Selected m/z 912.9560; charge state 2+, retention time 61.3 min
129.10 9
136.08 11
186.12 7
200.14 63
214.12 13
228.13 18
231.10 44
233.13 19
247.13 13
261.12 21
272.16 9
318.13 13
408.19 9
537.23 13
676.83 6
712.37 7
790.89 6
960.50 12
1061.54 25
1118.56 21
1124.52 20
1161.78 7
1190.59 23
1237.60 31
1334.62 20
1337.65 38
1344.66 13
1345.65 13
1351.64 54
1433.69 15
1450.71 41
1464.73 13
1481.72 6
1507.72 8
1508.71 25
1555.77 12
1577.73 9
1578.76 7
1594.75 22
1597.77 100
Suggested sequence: NIPYFETSAKEAINVE
Chance of being right: 99%
Modifications: none; Cleavages seen: 8 of 15; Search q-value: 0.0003; Protein match: Ras-related protein Rab-7a (RAB7A, Q3T0F5); Position in protein: 148-163; Residues whose order the peaks leave open: N1-I2, P3-Y4, S8-A12, V15-E16
Annotation:
129.10 9 unassigned
136.08 11 immonium Y
186.12 7 internal NV-CO
200.14 63 a2
214.12 13 internal NV
228.13 18 b2
231.10 44 internal ET
233.13 19 internal PY-CO
247.13 13 y2
261.12 21 internal PY
272.16 9 unassigned
318.13 13 internal ETS
408.19 9 internal PYF
537.23 13 internal PYFE
676.83 6 unassigned
712.37 7 unassigned
790.89 6 unassigned
960.50 12 y9
1061.54 25 y10
1118.56 21 unassigned
1124.52 20 unassigned
1161.78 7 unassigned
1190.59 23 y11
1237.60 31 unassigned
1334.62 20 b12-NH3
1337.65 38 y12
1344.66 13 unassigned
1345.65 13 unassigned
1351.64 54 b12
1433.69 15 unassigned
1450.71 41 unassigned
1464.73 13 b13
1481.72 6 unassigned
1507.72 8 unassigned
1508.71 25 unassigned
1555.77 12 unassigned
1577.73 9 unassigned
1578.76 7 b14
1594.75 22 unassigned
1597.77 100 y14

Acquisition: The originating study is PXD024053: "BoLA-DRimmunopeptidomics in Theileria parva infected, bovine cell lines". The sample derives from Bos taurus. Measurement was carried out with no protease digestion.